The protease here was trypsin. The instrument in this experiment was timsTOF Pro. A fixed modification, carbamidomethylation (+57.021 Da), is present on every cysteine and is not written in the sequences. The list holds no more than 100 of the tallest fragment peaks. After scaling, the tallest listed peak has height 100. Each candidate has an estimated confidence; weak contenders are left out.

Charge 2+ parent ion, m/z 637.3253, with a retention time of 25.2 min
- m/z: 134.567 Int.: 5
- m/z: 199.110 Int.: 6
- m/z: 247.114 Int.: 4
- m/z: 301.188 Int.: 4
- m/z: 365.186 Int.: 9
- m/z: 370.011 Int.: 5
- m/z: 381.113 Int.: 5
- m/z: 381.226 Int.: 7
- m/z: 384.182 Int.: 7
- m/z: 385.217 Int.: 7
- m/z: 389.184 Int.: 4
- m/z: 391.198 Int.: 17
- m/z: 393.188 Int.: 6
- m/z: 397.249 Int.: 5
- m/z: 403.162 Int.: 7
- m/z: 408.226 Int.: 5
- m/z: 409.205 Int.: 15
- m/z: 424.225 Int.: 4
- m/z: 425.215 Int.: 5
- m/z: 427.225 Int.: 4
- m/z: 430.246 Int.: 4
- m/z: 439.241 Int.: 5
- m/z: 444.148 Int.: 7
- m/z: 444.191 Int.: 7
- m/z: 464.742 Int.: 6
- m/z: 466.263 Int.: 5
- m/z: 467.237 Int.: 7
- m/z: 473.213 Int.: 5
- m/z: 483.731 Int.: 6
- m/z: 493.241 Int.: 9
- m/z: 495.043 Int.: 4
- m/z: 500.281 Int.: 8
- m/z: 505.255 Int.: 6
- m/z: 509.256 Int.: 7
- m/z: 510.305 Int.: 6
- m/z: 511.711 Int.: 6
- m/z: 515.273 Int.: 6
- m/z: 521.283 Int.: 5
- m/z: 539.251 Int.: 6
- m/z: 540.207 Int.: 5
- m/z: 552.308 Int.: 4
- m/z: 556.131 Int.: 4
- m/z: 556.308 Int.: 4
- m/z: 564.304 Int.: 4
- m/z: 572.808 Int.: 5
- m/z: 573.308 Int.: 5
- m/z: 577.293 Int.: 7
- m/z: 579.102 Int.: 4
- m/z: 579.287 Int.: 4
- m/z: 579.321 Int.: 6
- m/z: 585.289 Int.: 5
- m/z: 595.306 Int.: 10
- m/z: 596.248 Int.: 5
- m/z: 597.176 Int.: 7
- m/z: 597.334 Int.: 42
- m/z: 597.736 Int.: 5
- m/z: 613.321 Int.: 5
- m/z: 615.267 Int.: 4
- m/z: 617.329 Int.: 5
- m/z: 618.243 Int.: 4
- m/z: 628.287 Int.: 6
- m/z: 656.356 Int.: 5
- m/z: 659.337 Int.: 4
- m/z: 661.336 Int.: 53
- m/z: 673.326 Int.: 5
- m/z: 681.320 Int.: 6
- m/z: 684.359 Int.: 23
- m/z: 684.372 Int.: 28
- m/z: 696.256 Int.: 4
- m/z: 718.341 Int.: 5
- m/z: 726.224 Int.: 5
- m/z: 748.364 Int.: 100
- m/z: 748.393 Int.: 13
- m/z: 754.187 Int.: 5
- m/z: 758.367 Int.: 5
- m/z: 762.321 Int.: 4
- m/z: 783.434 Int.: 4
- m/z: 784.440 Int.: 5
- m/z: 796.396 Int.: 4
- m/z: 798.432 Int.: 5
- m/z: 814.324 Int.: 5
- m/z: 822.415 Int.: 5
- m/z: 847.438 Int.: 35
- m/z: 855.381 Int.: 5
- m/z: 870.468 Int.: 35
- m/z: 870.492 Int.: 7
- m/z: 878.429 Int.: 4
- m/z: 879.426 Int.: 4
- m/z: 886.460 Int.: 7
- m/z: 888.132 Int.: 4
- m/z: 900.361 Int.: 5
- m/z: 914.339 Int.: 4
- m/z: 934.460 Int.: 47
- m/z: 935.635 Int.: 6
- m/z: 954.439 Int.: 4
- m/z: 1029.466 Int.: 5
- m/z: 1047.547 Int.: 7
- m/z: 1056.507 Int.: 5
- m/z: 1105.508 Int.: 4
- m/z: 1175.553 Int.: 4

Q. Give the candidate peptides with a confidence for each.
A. EPISVSPAQM(ox)AK
Estimated confidence: high, 99%

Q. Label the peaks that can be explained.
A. 748.364 (y7) | 661.336 (y6) | 934.460 (y9) | 597.334 (y6-64) | 870.468 (y9-64) | 847.438 (y8) | 684.372 (y7-64) | 409.205 (b4-18) | 595.306 (b6-18) | 365.186 (y3) | 493.241 (y4) | 500.281 (y5-64) | 444.191 (internal PAQM(ox)) | 1047.547 (y10) | 199.110 (a2) | 515.273 (y10-18^2) | 573.308 (y11^2+i) | 613.321 (b6) | 572.808 (y11^2) | 1056.507 (b10) | 783.434 (y8-64) | 301.188 (y3-64) | 427.225 (b4) | 424.225 (y8^2)

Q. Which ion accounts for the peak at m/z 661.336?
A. m/z 661.336 represents y6, namely the last 6 residues (PAQMAK), charge 1+.